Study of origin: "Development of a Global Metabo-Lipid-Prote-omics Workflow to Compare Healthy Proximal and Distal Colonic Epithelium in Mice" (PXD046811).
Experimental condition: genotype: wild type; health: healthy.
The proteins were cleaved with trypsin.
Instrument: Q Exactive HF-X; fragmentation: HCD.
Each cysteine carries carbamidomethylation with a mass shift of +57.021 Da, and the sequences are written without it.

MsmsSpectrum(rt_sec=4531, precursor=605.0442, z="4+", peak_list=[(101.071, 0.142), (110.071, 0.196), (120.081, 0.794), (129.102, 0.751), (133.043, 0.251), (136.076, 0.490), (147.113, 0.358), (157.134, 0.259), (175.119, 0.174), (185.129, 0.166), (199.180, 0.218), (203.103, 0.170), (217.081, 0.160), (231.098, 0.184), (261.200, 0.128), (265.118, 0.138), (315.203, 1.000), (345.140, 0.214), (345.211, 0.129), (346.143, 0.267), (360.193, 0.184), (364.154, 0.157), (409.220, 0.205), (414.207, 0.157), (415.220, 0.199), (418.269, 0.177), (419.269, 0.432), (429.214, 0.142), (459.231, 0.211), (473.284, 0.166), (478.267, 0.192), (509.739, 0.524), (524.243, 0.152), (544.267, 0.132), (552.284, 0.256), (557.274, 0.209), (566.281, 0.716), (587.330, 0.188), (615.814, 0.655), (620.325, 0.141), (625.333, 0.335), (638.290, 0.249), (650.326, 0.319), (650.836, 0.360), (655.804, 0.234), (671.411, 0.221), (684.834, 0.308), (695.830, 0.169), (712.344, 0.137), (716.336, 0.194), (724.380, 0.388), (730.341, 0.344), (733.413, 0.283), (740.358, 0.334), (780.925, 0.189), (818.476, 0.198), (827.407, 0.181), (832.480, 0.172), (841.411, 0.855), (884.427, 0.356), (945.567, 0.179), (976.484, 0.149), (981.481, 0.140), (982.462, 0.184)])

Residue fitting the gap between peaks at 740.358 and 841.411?
Peak-to-peak difference 101.053; matches threonine (T), residue mass 101.048.

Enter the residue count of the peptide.
21 residues.

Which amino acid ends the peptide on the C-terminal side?
Lysine (K).

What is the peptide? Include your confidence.
TEALNHHNTLVCSVTDFYPAK
Probability correct: 0.99

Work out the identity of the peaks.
{"imm. H": 110.071, "imm. F": 120.081, "y1-H2O": 129.102, "imm. C(cam)": 133.043, "imm. Y": 136.076, "y1": 147.113, "internal-AL-CO": 157.134, "internal-AL": 185.129, "a2": 203.103, "internal-TD": 217.081, "b2": 231.098, "y3": 315.203, "b4": 415.220, "y4": 478.267, "b9++": 509.739, "b10-H2O++": 557.274, "b10++": 566.281, "b11++": 615.814, "y5": 625.333, "b12++": 695.830, "b13-H2O++": 730.341, "y6": 740.358, "y7": 841.411}
Likely interfering peptide: KITSQIFIGPTYYQR, 3+, precursor 605.67. Ions: y1 175.119, b6 671.411, b7 818.476, y6 827.407, y7 884.427